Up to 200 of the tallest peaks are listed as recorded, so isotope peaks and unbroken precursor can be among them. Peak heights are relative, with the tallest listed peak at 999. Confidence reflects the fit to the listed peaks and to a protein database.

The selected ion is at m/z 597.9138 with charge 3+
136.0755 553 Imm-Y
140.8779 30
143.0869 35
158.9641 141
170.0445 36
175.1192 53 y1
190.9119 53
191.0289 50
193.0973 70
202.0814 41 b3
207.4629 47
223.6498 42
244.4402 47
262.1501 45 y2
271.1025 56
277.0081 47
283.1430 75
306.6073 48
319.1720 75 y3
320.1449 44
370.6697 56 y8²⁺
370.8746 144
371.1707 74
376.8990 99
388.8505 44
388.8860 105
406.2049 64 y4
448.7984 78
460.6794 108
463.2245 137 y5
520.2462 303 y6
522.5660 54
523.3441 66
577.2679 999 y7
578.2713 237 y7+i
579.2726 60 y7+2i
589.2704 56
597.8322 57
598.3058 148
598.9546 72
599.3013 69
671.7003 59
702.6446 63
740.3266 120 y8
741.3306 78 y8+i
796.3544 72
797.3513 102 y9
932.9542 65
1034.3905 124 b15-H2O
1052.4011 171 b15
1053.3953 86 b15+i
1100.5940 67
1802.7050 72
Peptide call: GGSGGSYGGGGSGGGYGGGSGSR
Reliability: 90%
Elemental formula: C69H102N26O31
Calculated mass: 1790.7204 Da
Precursor mass error: -0.5 ppm
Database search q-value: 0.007
From protein: Keratin, type I cytoskeletal 9 (KRT9, P35527)
Location: 491-513
Neutral mass: 1790.720 Da
Residues whose order the peaks leave open: G1-S3, G4-G14

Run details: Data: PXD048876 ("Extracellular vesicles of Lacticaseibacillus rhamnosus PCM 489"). Sample details: organism: Lacticaseibacillus rhamnosus; strain: PCM 489; material: extracellular vesicles; medium: MRS agar. Protease for the digest: trypsin. MS used: Q Exactive HF.